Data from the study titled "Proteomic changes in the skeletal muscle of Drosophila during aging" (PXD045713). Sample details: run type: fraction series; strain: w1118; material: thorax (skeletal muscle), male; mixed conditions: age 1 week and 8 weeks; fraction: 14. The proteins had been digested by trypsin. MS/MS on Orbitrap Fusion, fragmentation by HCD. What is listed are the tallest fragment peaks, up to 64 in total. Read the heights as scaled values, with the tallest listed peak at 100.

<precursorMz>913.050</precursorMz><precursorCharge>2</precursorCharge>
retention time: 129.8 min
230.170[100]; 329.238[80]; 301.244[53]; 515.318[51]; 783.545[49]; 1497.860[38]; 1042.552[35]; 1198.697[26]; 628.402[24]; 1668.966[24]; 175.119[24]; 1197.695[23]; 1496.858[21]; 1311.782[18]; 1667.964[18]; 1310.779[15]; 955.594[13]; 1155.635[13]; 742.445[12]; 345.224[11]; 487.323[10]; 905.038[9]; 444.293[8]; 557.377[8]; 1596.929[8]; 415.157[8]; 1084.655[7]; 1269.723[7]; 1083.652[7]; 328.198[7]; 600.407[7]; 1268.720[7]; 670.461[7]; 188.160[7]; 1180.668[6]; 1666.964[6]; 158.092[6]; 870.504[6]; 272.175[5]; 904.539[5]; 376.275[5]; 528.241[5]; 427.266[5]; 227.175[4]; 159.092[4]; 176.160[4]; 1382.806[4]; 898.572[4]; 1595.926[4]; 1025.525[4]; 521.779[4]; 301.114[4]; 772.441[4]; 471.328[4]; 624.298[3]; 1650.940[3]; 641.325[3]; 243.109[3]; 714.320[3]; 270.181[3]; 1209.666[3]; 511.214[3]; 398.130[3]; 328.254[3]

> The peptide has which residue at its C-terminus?
R = arginine.

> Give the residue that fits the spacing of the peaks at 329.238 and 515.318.
Measured gap 186.080 versus residue mass 186.079: a match to tryptophan (W).

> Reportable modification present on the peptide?
Yes. On the peptide: a TMT 6/10/11-plex tag on the N-terminus.

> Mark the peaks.
  175.119 y_1 +R
  345.224 y_3 +GL
  444.293 y_4 +V
  557.377 y_5 +L
  670.461 y_6 +I
  783.545 y_7 +I
  898.572 y_8 +D
  955.594 y_9 +G
  1083.652 y_10 +Q
  1197.695 y_11 +N
  1310.779 y_12 +I
  1496.858 y_13 +W
  329.238 b_1 +(tmt)-V
  515.318 b_2 +W
  628.402 b_3 +I
  742.445 b_4 +N
  870.504 b_5 +Q
  1042.552 b_7 +GD
  1155.635 b_8 +I
  1268.720 b_9 +I
  158.092 y_1-NH3
  328.198 y_3-NH3
  427.266 y_4-NH3
  1180.668 y_11-NH3
  1025.525 b_7-NH3
  301.244 a_1
  487.323 a_2
  600.407 a_3
  904.539 precursor-NH3^2
  227.175 internal II
  243.109 internal NQ
  270.181 internal LVG
  301.114 internal QGD
  415.157 internal NQGD
  159.092 immonium W
  230.170 intact tag
  905.038 precursor-NH3^2 13C
  1084.655 y_10 13C
  1198.697 y_11 13C
  1269.723 b_9 13C
  1311.782 y_12 13C

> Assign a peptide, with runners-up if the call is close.
(tmt)-VWINQGDIILVGLR
Reliability: 0.99

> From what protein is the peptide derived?
Eukaryotic translation initiation factor 4C (eIF1A, Q9VEA1), residues 69 to 82.